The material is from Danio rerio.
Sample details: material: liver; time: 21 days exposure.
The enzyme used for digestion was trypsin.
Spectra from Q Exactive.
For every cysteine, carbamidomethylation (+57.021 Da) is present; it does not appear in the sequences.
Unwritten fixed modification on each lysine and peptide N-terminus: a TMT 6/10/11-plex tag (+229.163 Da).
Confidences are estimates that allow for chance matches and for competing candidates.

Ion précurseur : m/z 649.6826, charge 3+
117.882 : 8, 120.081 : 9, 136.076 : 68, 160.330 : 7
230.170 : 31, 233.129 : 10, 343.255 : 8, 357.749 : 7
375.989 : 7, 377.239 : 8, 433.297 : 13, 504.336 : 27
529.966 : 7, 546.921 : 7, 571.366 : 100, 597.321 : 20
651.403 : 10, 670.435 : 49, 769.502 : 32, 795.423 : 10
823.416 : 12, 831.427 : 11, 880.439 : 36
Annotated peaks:
y2 +GK	433.297
y3 +A	504.336
y4 +F	651.403
b1 +F	377.239
b3 +YG	597.321
b5 +PE	823.416
b6 +G	880.439
a5	795.423
imm. F	120.081
imm. Y	136.076
whole tag	230.170
Top candidate: FYGPEGPYGVFAGK
Confidence: 0.99
PTMs: only the fixed ones
Formula: C89[13C]8H137N17[15N]2O23
Theoretical neutral mass: 1946.0344 Da
Precursor error: -4.3 ppm
Bond coverage: 7 of 13
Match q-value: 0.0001
Protein match: Membrane-associated progesterone receptor component 1 (pgrmc1, Q5U3G0)
Location: 93-106
Organism: Danio rerio
Precursor neutral mass: 1946.026 Da
Residues the ladder does not order: Y2-G3, P4-E5, P7-V10, G13-K14